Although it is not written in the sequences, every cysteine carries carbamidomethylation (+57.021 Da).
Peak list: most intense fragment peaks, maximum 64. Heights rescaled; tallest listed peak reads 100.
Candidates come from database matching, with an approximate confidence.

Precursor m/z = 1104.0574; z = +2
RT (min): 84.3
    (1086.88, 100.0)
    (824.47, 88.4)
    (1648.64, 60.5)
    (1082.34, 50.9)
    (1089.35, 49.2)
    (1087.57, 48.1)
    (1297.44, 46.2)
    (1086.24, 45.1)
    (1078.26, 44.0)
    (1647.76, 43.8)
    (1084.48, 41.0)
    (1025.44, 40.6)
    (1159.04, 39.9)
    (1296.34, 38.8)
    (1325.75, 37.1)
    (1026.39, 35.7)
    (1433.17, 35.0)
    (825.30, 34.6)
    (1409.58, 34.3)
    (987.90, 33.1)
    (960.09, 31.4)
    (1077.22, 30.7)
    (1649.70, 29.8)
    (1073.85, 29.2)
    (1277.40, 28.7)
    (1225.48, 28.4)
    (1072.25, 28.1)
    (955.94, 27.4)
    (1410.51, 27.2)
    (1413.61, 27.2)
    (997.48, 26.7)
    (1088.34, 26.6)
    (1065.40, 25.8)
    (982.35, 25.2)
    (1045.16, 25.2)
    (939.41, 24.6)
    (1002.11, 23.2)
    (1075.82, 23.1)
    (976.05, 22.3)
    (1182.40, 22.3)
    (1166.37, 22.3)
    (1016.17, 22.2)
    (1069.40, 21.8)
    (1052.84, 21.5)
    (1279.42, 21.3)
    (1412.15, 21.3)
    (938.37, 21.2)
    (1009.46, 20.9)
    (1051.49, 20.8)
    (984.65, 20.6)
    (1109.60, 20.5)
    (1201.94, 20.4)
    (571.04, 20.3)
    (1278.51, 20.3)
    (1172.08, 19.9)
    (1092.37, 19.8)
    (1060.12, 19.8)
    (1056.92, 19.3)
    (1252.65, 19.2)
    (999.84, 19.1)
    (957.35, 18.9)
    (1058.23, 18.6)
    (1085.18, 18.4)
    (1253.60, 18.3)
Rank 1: LDTQLGGLLAEASLEEDFTGK, probability 90%
Mods: none
Monoisotopic mass: 2206.1005 Da
Precursor mass error: -0.1 ppm
Backbone bonds with an ion: 7 of 20
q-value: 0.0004
Residues the ladder does not order: L1-T3, Q4-L5, G6-L8, E11-A12, L14-K21
Ion assignments: 571.04 (b5), 938.37 (y8), 939.41 (y18++), 982.35 (b10), 1025.44 (y9), 1182.40 (b12), 1225.48 (y11), 1252.65 (b13-NH3), 1253.60 (b13-NH3 iso1), 1279.42 (y12-NH3), 1296.34 (y12), 1409.58 (y13), 1410.51 (y13 iso1)

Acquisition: Proteins were proteolysed with trypsin. Fragmentation method: CID. MS2 resolution: low (0.5 m/z tolerance).